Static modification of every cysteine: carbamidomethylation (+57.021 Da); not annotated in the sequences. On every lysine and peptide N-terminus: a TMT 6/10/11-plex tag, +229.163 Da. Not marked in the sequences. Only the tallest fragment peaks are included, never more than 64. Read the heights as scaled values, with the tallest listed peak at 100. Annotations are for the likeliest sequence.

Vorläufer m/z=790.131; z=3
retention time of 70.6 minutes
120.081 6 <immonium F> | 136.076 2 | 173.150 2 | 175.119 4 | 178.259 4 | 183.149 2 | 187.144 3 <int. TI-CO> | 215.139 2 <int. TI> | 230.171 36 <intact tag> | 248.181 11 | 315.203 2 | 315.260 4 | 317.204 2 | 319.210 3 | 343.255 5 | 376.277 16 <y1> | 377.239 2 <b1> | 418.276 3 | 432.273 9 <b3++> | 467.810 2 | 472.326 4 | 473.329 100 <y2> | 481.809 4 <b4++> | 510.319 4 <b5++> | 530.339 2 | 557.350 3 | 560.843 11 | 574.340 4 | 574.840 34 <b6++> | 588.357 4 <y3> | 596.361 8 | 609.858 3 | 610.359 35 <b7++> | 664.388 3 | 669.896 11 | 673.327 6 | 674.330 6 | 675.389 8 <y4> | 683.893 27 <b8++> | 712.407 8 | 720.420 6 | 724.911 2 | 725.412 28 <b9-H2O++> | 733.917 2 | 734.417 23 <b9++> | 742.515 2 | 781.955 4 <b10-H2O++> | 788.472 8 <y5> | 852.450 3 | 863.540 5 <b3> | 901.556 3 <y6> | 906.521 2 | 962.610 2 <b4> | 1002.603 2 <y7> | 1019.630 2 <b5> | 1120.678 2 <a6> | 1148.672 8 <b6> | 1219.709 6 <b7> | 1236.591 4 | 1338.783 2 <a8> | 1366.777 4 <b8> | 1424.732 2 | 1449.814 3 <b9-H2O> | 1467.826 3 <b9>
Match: FKEVGEAFTILSDPK
Assignment confidence: 99%
Modifications: only the fixed ones | Chemical formula: C102[13C]12H181N20[15N]3O30 | Cleavages seen: 13 of 14 | Measured neutral mass: 2367.371 Da | Order not fixed by the main ion series: K2-E3

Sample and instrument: Taxon: Cricetulus griseus. Recorded for this sample: tmt channels: CHO-K1-IgG cells, CHL-YN-IgG cells, lung tissue (triplicates); fraction: 24. The digest was prepared with trypsin. Instrument: Orbitrap Fusion Lumos; fragmentation: HCD.